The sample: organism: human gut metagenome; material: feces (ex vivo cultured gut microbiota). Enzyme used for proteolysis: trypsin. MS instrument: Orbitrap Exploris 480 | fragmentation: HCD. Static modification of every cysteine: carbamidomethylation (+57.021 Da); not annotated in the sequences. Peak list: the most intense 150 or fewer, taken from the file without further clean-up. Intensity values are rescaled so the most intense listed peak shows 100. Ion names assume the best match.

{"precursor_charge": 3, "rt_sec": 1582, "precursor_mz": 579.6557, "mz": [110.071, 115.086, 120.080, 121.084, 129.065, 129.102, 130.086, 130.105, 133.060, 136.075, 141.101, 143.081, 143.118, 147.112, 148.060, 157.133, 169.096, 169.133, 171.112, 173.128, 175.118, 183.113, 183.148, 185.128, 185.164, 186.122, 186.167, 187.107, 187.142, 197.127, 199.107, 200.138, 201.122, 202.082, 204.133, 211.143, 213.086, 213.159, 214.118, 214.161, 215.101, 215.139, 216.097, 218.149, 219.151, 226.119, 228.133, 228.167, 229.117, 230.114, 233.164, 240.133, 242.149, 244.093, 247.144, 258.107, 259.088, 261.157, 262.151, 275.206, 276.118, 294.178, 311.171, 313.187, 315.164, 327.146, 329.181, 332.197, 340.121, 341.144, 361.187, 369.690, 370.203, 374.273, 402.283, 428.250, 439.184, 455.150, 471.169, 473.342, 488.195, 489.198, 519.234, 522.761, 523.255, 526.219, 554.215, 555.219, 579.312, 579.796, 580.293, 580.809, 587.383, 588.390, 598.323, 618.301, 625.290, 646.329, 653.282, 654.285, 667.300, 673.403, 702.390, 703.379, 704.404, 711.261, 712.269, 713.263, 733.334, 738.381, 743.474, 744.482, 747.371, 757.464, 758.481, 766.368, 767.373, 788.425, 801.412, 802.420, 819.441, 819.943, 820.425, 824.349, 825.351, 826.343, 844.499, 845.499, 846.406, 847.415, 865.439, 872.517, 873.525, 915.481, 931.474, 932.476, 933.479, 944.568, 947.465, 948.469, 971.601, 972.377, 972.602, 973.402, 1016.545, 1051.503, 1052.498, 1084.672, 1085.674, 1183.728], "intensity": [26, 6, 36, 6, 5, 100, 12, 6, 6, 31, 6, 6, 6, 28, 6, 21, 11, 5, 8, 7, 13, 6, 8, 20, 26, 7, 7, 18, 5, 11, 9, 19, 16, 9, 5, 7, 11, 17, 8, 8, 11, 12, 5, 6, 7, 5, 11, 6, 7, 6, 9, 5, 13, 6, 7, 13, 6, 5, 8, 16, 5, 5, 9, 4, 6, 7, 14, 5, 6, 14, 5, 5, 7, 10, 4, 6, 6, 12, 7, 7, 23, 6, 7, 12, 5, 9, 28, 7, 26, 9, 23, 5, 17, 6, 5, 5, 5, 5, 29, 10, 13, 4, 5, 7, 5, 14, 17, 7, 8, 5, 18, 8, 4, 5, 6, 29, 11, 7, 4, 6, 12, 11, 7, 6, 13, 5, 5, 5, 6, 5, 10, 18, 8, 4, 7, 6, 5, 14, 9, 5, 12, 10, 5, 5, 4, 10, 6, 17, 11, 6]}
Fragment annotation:
y1-H2O	129.102
b7	766.368
b6	653.282
b5	554.215
y1	147.112
H immonium	110.071
y7	743.474
y8	872.517
a2	187.107
y10	1084.672
y5	587.383
y2	275.206
y15(2+)	819.441
y1-NH3	130.086
DDSH internal	455.150
b2	215.101
y10 13C	1085.674
y15(2+) 13C	819.943
b7 13C	767.373
y3	374.273
b10	1051.503
b6 13C	654.285
b8	865.439
a5	526.219
y8 13C	873.525
y7 13C	744.482
GVNV internal	370.203
b6(2+)	327.146
b5 13C	555.219
y4	473.342
y11	1183.728
y8-NH3(2+)	428.250
DSH internal	340.121
y1-H2O 13C	130.105
b10 13C	1052.498
y5 13C	588.390
a6	625.290
VNV internal	313.187
Top candidate: VDDSHVIVEGVNVVKK (confidence 99%)
Calculated monoisotopic mass: 1735.9468 Da
Share of listed intensity explained: 36%
Precursor neutral mass: 1735.945 Da